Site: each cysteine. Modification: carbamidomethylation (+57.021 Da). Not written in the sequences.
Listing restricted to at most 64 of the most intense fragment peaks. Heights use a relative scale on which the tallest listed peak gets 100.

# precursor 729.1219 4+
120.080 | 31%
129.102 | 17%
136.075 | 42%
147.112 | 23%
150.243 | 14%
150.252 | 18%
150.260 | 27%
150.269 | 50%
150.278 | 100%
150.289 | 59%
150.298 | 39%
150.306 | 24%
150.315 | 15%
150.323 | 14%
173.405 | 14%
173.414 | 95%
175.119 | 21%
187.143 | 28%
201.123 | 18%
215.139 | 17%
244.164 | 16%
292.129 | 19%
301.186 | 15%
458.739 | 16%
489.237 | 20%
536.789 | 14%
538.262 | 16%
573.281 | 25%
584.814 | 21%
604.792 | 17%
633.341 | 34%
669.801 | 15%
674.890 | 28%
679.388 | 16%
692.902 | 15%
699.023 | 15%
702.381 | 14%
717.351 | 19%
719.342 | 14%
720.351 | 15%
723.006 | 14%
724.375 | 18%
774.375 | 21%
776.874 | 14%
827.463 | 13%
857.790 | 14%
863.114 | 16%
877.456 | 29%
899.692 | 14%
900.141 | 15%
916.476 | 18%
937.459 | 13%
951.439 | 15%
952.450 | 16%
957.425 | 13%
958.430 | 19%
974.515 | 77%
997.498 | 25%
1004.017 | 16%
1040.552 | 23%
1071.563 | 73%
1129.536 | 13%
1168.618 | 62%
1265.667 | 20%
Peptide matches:
- LTMSAGGFAAPGHAAGGPPPPPPPLGPHSNR | 90%
Chemical formula: C130H197N39O36S | Mass error: +2.8 ppm | Explained intensity: 27% | Source protein: Probable E3 ubiquitin-protein ligase IRF2BPL (IRF2BPL, Q9H1B7) | Protein positions: 579-609 | Protein's organism: Homo sapiens | Precursor neutral mass: 2912.458 Da
Marked peaks:
120.080 | 31% = imm. F
129.102 | 17% = ?
136.075 | 42% = ?
147.112 | 23% = ?
150.243 | 14% = ?
150.252 | 18% = ?
150.260 | 27% = ?
150.269 | 50% = ?
150.278 | 100% = ?
150.289 | 59% = ?
150.298 | 39% = ?
150.306 | 24% = ?
150.315 | 15% = ?
150.323 | 14% = ?
173.405 | 14% = ?
173.414 | 95% = ?
175.119 | 21% = y1
187.143 | 28% = a2
201.123 | 18% = ?
215.139 | 17% = b2
244.164 | 16% = ?
292.129 | 19% = ?
301.186 | 15% = ?
458.739 | 16% = ?
489.237 | 20% = ?
536.789 | 14% = ?
538.262 | 16% = ?
573.281 | 25% = ?
584.814 | 21% = y11^2+
604.792 | 17% = ?
633.341 | 34% = y12^2+
669.801 | 15% = ?
674.890 | 28% = ?
679.388 | 16% = ?
692.902 | 15% = ?
699.023 | 15% = ?
702.381 | 14% = ?
717.351 | 19% = ?
719.342 | 14% = ?
720.351 | 15% = ?
723.006 | 14% = ?
724.375 | 18% = ?
774.375 | 21% = ?
776.874 | 14% = ?
827.463 | 13% = ?
857.790 | 14% = ?
863.114 | 16% = ?
877.456 | 29% = y8
899.692 | 14% = ?
900.141 | 15% = ?
916.476 | 18% = ?
937.459 | 13% = ?
951.439 | 15% = ?
952.450 | 16% = ?
957.425 | 13% = ?
958.430 | 19% = ?
974.515 | 77% = y9
997.498 | 25% = ?
1004.017 | 16% = y21^2+
1040.552 | 23% = ?
1071.563 | 73% = y10
1129.536 | 13% = ?
1168.618 | 62% = y11
1265.667 | 20% = y12

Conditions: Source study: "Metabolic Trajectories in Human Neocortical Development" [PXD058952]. The sample material stems from Homo sapiens. Proteins were proteolysed with trypsin. Instrument: Orbitrap Fusion, HCD.